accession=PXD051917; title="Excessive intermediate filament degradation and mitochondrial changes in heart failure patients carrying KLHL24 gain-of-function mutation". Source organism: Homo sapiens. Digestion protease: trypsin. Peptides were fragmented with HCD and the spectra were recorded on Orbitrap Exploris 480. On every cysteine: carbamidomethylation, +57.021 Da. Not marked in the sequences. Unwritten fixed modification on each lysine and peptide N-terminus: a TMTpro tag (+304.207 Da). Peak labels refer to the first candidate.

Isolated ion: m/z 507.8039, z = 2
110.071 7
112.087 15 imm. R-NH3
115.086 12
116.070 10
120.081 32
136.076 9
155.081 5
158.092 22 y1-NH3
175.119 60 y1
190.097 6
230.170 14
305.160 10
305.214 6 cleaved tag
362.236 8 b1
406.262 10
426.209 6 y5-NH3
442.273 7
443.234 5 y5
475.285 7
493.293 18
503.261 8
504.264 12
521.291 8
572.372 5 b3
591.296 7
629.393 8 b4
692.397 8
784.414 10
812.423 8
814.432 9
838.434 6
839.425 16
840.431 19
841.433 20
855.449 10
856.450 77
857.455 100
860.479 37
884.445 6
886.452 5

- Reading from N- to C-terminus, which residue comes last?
  Arginine, symbol R.

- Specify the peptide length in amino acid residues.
  A total of 8 residues.

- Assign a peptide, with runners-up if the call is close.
  GPLGPGGR
Certainty: good
Runners-up: n/a

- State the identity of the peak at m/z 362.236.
  Ion: b1. m/z: 362.236. Corresponds to the first residue (G), charge 1+.